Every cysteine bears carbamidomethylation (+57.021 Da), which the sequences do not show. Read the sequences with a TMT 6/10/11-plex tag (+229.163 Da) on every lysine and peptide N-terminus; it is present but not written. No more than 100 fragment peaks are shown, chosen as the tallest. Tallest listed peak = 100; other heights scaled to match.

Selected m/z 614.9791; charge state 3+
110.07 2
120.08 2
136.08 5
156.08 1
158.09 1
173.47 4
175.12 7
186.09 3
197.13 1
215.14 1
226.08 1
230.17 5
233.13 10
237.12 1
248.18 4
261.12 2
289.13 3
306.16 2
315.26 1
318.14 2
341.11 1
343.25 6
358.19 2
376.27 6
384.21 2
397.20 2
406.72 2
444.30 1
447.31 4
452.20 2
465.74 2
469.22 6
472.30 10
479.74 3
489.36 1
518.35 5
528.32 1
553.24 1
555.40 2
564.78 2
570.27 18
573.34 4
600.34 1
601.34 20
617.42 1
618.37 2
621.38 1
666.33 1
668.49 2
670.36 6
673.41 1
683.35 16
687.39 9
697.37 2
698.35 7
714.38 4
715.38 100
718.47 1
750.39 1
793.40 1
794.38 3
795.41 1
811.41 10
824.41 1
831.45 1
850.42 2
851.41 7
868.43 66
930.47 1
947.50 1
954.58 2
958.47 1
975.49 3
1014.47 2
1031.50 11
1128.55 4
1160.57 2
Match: LEENPYGQLTYMR
ID confidence: 0.99
Modifications: only the fixed ones
Theoretical neutral mass: 1841.9185 Da
Precursor mass error: -1.6 ppm
Matched intensity: 83%
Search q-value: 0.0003
Source protein: Elongation factor G, mitochondrial (MEF1, G0SBX5)
Location: 910-922
Neutral mass: 1841.915 Da
Order taken from the database: none
Identified fragments: 136.08 immonium Y | 158.09 y1-NH3 | 175.12 y1 | 186.09 internal GQ | 197.13 internal LT-H2O | 215.14 internal LT | 230.17 tag ion | 233.13 internal PY-CO | 261.12 internal PY | 289.13 y2-NH3 | 306.16 y2 | 315.26 a1 | 318.14 internal PYG | 343.25 b1 | 397.20 y6-H2O++ | 444.30 a2 | 452.20 y3-NH3 | 469.22 y3 | 472.30 b2 | 553.24 y4-NH3 | 564.78 y9++ | 570.27 y4 | 573.34 a3 | 601.34 b3 | 666.33 y5-NH3 | 683.35 y5 | 687.39 a4 | 697.37 b4-H2O | 698.35 b4-NH3 | 715.38 b4 | 793.40 y6-H2O | 794.38 y6-NH3 | 795.41 b5-NH3 | 811.41 y6 | 850.42 y7-H2O | 851.41 y7-NH3 | 868.43 y7 | 947.50 a6 | 958.47 b6-NH3 | 975.49 b6 | 1014.47 y8-NH3 | 1031.50 y8 | 1128.55 y9 | 1160.57 b8

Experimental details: The analysed material came from Thermochaetoides thermophila. Sample details: strain: CGMCC 3.17990; material: mycelium; medium: CCM medium; time: 3 days growth; temperature: 30, 50 and 55 °C mixed in one TMT set; fraction: 1. Proteolysis was carried out with trypsin. Fragmentation by HCD; spectra measured on Q Exactive Plus.